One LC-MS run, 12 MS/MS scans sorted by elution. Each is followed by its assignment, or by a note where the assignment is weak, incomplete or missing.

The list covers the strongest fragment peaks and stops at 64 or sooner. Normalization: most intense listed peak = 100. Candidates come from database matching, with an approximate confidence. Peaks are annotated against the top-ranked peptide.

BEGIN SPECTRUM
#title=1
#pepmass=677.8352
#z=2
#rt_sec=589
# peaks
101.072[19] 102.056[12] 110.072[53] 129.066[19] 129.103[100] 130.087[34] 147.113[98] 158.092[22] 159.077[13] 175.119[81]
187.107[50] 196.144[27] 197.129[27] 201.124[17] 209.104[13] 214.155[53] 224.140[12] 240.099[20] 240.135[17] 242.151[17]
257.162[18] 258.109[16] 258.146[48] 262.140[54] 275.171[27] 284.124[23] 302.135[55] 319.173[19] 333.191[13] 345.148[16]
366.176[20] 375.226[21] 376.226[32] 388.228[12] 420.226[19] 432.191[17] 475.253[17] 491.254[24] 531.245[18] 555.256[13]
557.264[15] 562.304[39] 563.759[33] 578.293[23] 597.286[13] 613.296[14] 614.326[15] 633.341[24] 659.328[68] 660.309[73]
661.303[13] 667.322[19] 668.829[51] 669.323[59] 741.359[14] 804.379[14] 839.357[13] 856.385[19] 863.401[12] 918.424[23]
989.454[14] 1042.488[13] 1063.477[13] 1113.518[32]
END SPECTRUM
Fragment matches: y1 = 147.113 | y2 = 275.171 | y4 = 475.253 | y6 = 741.359 | y7 = 856.385 | y8 = 1042.488 | y9 = 1113.518 | y9 2+ = 557.264 | b2 = 242.151 | b5 = 614.326 | y1-H2O = 129.103 | y1-NH3 = 130.087 | y2-H2O = 257.162 | y2-NH3 = 258.146 | y7-NH3 = 839.357 | b2-H2O = 224.140 | b5-NH3 = 597.286 | b7-NH3 = 863.401 | b9-NH3 = 1063.477 | a1 = 101.072 | a2 = 214.155 | precursor-H2O 2+ = 668.829 | precursor-NH3 2+ = 669.323 | imm(E) = 102.056 | imm(H) = 110.072
Proposed peptide: QIAK(+58.01)DHEAEQK
ID confidence: 0.75
Also possible: none in contention

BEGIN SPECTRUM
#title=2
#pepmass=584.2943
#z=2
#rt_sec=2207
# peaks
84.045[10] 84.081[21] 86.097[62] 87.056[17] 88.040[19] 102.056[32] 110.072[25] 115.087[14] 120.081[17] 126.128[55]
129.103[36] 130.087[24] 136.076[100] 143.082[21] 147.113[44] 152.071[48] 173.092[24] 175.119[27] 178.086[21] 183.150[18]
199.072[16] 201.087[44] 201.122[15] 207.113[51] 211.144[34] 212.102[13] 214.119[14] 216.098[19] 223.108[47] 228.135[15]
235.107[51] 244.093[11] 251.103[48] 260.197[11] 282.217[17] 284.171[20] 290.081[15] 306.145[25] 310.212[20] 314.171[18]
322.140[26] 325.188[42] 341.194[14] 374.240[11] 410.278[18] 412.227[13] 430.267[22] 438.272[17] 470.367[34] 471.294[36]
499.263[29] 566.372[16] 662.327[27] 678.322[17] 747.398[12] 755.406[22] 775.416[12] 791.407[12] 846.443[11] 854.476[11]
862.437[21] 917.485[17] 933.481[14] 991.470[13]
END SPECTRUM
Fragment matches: none
Proposed peptide: unidentified

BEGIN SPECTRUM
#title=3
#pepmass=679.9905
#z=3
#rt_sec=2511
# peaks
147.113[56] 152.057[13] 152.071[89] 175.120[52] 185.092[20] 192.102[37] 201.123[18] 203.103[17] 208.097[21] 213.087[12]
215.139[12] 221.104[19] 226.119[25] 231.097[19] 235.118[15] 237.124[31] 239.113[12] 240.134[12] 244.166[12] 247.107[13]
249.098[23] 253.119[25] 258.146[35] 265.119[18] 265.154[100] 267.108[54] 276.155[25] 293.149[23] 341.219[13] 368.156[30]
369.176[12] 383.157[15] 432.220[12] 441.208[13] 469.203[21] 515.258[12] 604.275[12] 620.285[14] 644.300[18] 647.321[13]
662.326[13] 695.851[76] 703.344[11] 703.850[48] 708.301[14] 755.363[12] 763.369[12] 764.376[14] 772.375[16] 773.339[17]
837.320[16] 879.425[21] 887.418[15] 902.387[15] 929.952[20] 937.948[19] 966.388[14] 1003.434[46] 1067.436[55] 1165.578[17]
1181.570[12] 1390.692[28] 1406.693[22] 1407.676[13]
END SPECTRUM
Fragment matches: y1 = 147.113 | y2 = 276.155 | y3 2+ = 203.103 | y9 = 1165.578 | y10 2+ = 647.321 | y11 = 1406.693 | y11 2+ = 703.850 | y12 2+ = 772.375 | y14 2+ = 887.418 | y15 2+ = 937.948 | b2 = 265.119 | y2-H2O = 258.146 | y12-H2O 2+ = 763.369 | b2-H2O = 247.107 | a2 = 237.124 | int TEH = 368.156 | int TTEH = 469.203
Proposed peptide: YTTEHP(+15.99)QAEQIRYEEK
ID confidence: 0.50
Also possible: YTTEH(+15.99)PQAEQIRYEEK [0.25]
Localization is not certain.

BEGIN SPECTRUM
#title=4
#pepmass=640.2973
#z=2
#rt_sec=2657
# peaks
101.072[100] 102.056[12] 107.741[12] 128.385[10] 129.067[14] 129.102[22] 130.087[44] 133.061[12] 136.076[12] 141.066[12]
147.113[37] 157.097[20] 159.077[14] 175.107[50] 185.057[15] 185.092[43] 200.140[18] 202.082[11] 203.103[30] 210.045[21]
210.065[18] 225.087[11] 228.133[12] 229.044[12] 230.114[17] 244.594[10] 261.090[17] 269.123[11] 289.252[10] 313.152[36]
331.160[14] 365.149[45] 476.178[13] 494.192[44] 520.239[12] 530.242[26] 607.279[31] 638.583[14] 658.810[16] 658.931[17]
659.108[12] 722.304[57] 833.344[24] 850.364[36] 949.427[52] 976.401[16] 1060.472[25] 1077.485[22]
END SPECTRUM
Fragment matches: none
Proposed peptide: unassigned

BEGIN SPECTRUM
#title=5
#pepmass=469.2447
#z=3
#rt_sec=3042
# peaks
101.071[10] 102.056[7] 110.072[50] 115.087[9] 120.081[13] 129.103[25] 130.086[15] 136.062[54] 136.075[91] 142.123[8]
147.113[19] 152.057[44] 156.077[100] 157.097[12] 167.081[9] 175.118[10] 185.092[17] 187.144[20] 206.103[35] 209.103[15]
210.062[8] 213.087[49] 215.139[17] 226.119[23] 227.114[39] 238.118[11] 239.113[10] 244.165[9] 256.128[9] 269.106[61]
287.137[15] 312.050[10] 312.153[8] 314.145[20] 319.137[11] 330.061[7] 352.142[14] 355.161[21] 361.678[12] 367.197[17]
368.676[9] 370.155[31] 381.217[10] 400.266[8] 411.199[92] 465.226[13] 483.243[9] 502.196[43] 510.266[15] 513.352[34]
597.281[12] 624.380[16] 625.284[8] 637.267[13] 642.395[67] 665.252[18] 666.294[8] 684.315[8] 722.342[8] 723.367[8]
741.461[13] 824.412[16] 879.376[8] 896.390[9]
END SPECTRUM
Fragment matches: y1 = 147.113 | y2 = 244.165 | y3 = 400.266 | y4 = 513.352 | y5 = 642.395 | y6 = 741.461 | b2 = 226.119 | b3 = 355.161 | b4 = 502.196 | y1-H2O = 129.103 | y1-NH3 = 130.086 | y5-H2O = 624.380 | imm(Q) = 101.071 | imm(E) = 102.056 | imm(Y) = 136.075
Proposed peptide: PQEM(+15.99)YVEIRPK
ID confidence: 0.99
Also possible: none in contention
Modified residues: oxidation on M4
Cleavages seen: 9 of 10
Residues the ladder does not order: P1-Q2

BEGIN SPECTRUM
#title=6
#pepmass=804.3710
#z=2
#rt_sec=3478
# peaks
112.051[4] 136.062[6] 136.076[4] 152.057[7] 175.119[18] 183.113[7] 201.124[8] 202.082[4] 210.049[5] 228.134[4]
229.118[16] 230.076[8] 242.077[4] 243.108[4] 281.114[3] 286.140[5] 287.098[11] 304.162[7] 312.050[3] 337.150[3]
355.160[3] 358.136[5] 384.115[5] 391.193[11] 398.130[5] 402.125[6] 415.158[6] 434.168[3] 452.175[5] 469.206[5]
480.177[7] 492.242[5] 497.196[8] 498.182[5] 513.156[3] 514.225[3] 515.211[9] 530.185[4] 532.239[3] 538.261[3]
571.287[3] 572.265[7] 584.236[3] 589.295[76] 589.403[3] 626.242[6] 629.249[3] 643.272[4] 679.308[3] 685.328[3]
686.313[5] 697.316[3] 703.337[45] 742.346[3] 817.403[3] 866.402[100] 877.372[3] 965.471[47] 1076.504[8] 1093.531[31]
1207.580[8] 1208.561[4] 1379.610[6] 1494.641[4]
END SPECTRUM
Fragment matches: y1 = 175.119 | y2 = 304.162 | y3 = 391.193 | y4 = 492.242 | y5 = 589.295 | y6 = 703.337 | y7 = 866.402 | y8 = 965.471 | y9 = 1093.531 | y10 = 1207.580 | y12 = 1379.610 | y13 = 1494.641 | b2 = 229.118 | b3 = 286.140 | b5 = 515.211 | b6 = 643.272 | y5-H2O = 571.287 | y5-NH3 = 572.265 | y6-H2O = 685.328 | y6-NH3 = 686.313 | y9-NH3 = 1076.504 | y9-H2O 2+ = 538.261 | b5-H2O = 497.196 | b5-NH3 = 498.182 | b6-NH3 = 626.242 | a2 = 201.124 | int N(+0.98)N-CO = 202.082 | int QV = 228.134 | int N(+0.98)N = 230.076 | int NQ = 243.108 | int GN(+0.98)N = 287.098 | int N(+0.98)NQ = 358.136 | int DGN(+0.98)N = 402.125 | int GN(+0.98)NQ = 415.158 | imm(Y) = 136.076
Proposed peptide: LDGN(+0.98)NQVYNPTSER
ID confidence: 0.60
Also possible: LDGNN(+0.98)QVYNPTSER [0.35]
Localization is not certain.

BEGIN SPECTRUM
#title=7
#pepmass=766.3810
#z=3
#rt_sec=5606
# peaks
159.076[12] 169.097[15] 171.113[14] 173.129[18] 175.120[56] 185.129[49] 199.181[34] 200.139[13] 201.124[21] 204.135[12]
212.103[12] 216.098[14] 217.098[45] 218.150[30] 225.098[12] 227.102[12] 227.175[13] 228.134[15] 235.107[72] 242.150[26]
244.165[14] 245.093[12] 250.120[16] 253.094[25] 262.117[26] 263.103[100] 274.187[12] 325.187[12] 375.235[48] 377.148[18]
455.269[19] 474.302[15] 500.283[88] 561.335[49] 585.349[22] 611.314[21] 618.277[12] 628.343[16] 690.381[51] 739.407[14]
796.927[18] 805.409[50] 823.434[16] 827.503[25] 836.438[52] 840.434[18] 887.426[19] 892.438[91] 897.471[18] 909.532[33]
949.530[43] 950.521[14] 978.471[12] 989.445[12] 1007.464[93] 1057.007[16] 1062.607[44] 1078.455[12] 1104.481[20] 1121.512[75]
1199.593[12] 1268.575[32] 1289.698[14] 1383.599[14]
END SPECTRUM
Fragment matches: y2 = 218.150 | y5 = 500.283 | y6 = 628.343 | y8 = 836.438 | y9 = 949.530 | y10 = 1062.607 | y14 2+ = 739.407 | y15 2+ = 796.927 | y16 2+ = 840.434 | y20 2+ = 1057.007 | b2 = 185.129 | b3 = 242.150 | y2-H2O = 200.139 | y2-NH3 = 201.124 | y6-NH3 = 611.314 | b4-H2O = 325.187
Proposed peptide: ALGTC(+57.02)N(+0.98)SDSTNILLAHQPNAAK
ID confidence: 0.95
Also possible: none in contention
Modified residues: carbamidomethylation on C5 and deamidation on N6
Cleavages seen: 11 of 21
Residues the ladder does not order: A1-L2, T4-N6, S9-I12, A15-H16, P18-A20, A21-K22

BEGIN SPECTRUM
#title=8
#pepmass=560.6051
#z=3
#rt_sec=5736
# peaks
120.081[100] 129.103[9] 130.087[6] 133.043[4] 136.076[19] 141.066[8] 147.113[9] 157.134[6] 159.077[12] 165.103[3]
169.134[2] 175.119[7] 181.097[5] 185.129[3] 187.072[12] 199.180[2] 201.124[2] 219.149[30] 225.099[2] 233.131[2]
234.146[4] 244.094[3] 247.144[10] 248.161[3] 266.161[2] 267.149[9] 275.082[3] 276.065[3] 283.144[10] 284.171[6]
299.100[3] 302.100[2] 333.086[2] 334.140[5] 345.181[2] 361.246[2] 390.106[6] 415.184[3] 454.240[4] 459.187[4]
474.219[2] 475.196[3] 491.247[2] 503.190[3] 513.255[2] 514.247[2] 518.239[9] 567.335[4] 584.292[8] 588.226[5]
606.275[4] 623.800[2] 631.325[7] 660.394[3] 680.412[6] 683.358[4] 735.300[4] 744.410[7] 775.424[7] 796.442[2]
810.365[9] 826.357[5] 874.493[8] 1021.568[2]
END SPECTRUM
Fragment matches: y1 = 147.113 | y2 = 284.171 | y4 = 518.239 | y5 = 631.325 | y6 = 744.410 | y11 2+ = 623.800 | b2 = 187.072 | b3 = 334.140 | y1-H2O = 129.103 | y1-NH3 = 130.087 | y2-H2O = 266.161 | y2-NH3 = 267.149 | y4-CH4SO = 454.240 | y6-CH4SO = 680.412 | a2 = 159.077 | int IS = 201.124 | int FV-CO = 219.149 | int FV = 247.144 | int GGC(+57.02) = 275.082 | int C(+57.02)D = 276.065 | int GC(+57.02)D = 333.086 | int GGC(+57.02)D = 390.106 | imm(F) = 120.081 | imm(C(cam)) = 133.043
Proposed peptide: GEFVGGC(+57.02)DILISM(+15.99)HK via the M+1 peak
ID confidence: 0.99
Also possible: none in contention
Modified residues: carbamidomethylation on C7 and oxidation on M13
Cleavages seen: 8 of 14
Residues the ladder does not order: G1-E2, G5-I9, S12-M13

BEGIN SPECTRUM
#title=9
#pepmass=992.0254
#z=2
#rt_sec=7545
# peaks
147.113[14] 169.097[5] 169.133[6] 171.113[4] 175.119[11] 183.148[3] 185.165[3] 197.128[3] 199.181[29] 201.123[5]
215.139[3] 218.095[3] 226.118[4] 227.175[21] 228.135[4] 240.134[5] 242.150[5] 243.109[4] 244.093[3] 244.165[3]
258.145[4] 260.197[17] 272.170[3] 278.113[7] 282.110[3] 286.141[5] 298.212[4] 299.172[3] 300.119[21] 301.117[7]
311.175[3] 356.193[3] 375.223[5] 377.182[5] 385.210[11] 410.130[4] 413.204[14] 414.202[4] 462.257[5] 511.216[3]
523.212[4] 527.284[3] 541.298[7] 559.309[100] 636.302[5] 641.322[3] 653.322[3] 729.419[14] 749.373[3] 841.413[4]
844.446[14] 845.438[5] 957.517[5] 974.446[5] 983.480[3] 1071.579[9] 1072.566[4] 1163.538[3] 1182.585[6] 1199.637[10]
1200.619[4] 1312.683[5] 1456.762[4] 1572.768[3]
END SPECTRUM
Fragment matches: y1 = 147.113 | y2 = 260.197 | y3 = 375.223 | y4 = 462.257 | y5 = 559.309 | y7 = 729.419 | y8 = 844.446 | y9 = 957.517 | y10 = 1071.579 | y11 = 1199.637 | y14 = 1456.762 | b2 = 227.175 | b3 = 298.212 | b5 = 527.284 | y5-H2O = 541.298 | y11-NH3 = 1182.585 | b7-H2O = 653.322 | a2 = 199.181 | int GI = 171.113 | int SI = 201.123 | int NI = 228.135 | int GSI-H2O = 240.134 | int IQ = 242.150 | int QN = 243.109 | int GSI = 258.145 | int PSD-H2O = 282.110 | int IDG = 286.141 | int IAN = 299.172 | int PSD = 300.119 | int ANN(+0.98) = 301.117 | int IQN = 356.193 | int IPSD = 413.204
Proposed peptide: LIANN(+0.98)GSIQNIDGIPSDIK
ID confidence: 0.85
Also possible: LIAN(+0.98)NGSIQNIDGIPSDIK [0.15]
Localization is not certain.
Modified residues: deamidation on N5
Cleavages seen: 13 of 18
Residues the ladder does not order: N4-N5, G6-I8, G13-I14

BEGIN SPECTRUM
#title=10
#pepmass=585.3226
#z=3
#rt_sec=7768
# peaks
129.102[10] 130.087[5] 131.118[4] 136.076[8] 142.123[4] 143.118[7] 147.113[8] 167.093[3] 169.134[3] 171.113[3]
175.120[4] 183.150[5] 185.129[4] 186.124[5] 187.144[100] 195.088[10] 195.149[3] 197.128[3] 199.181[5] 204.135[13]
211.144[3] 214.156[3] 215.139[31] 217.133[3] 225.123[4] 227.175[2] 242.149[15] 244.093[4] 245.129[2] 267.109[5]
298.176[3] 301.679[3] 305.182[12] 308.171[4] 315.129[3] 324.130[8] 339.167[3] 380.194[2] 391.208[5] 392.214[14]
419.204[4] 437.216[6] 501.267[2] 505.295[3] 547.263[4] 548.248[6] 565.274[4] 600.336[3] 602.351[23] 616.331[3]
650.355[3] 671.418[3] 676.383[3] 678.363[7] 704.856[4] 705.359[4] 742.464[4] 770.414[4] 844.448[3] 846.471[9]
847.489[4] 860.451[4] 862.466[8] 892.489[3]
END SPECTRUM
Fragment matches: y1 = 147.113 | y2 = 204.135 | y3 = 305.182 | y4 = 392.214 | y5 = 505.295 | y6 = 602.351 | y6 2+ = 301.679 | y8 = 862.466 | y14 2+ = 770.414 | b2 = 215.139 | b8 = 892.489 | y1-H2O = 129.102 | y1-NH3 = 130.087 | y2-H2O = 186.124 | y13-NH3 2+ = 705.359 | b2-H2O = 197.128 | b11-H2O 2+ = 616.331 | a2 = 187.144 | int LG-CO = 143.118 | int GH-CO = 167.093 | int LG = 171.113 | int PL-CO = 183.150 | int GH = 195.088 | int LI-CO = 199.181 | int PL = 211.144 | int IQ-CO = 214.156 | int FP-CO = 217.133 | int LI = 227.175 | int IQ = 242.149 | int FP = 245.129 | int HE = 267.109 | int PLS = 298.176 | int LGH = 308.171 | int GHE = 324.130 | int LGHE = 437.216
Proposed peptide: TLIQLGHEP(+15.99)FPLSTGK
ID confidence: 0.70
Also possible: none in contention

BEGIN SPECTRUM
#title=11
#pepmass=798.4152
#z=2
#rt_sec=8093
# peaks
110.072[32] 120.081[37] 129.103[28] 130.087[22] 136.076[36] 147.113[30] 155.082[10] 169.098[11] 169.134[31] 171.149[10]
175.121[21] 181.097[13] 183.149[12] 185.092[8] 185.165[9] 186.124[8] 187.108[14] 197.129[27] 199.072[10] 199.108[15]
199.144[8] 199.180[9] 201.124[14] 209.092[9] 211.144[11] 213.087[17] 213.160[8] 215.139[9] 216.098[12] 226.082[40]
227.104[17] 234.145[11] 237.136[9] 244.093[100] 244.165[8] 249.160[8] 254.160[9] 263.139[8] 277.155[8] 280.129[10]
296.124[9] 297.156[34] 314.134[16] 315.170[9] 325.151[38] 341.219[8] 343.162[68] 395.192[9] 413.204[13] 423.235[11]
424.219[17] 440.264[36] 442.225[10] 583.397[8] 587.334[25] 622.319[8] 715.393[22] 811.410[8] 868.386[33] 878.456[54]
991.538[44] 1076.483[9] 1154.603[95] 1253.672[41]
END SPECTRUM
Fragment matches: y2 = 187.108 | y4 = 440.264 | y5 = 587.334 | y6 = 715.393 | y7 = 878.456 | y8 = 991.538 | y9 = 1154.603 | y10 = 1253.672 | b2 = 244.093 | b3 = 343.162 | y2-H2O = 169.098 | y4-NH3 = 423.235 | b2-H2O = 226.082 | b3-H2O = 325.151 | b4-H2O = 424.219 | a2 = 216.098 | a3 = 315.170 | int VV-CO = 171.149 | int VV = 199.144 | int YL-CO = 249.160 | int PR = 254.160 | int VY = 263.139 | int YL = 277.155 | imm(F) = 120.081 | imm(Y) = 136.076
Proposed peptide: ENVVYLYQFPRPA
ID confidence: 0.99
Also possible: none in contention
Modified residues: none
Cleavages seen: 9 of 12
Termini: one end was not made by the enzyme
Residues the ladder does not order: E1-N2, P10-R11, P12-A13

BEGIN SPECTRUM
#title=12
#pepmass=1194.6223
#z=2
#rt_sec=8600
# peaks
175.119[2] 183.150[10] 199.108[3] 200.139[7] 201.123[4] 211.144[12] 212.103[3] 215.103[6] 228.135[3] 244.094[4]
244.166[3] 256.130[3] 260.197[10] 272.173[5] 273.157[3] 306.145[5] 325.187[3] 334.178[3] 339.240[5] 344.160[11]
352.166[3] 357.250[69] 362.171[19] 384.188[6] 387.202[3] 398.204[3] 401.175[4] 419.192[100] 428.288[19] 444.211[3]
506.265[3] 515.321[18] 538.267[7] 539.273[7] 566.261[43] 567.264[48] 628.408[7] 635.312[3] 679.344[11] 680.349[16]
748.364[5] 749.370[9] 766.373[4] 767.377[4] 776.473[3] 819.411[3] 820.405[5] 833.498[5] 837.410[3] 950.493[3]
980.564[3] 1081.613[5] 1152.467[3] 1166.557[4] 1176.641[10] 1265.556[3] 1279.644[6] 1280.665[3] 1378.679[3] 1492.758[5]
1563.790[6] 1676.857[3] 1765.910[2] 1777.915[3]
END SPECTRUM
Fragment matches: y2 = 260.197 | y4 = 506.265 | y5 = 635.312 | y7 = 837.410 | y8 = 950.493 | y10 = 1166.557 | y11 = 1279.644 | y13 = 1492.758 | y14 = 1563.790 | y15 = 1676.857 | y16 = 1777.915 | b2 = 228.135 | b3 = 325.187 | a2 = 200.139
Proposed peptide: NLPTGQTLANVLTDLTTEMDIK
ID confidence: 0.90
Also possible: none in contention
Modified residues: none
Cleavages seen: 13 of 21
Termini: one end was not made by the enzyme
Residues the ladder does not order: N1-L2, T4-Q6, N10-V11, T13-D14, M19-D20, I21-K22

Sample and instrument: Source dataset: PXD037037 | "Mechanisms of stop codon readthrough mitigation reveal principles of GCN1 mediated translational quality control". The study's record names Caenorhabditis elegans and Homo sapiens. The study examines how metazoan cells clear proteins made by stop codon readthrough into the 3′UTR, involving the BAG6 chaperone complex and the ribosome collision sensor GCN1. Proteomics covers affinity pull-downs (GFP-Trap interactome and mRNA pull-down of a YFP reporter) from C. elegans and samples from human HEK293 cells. Protease for the digest: trypsin. Run on Q Exactive HF, fragmented with HCD.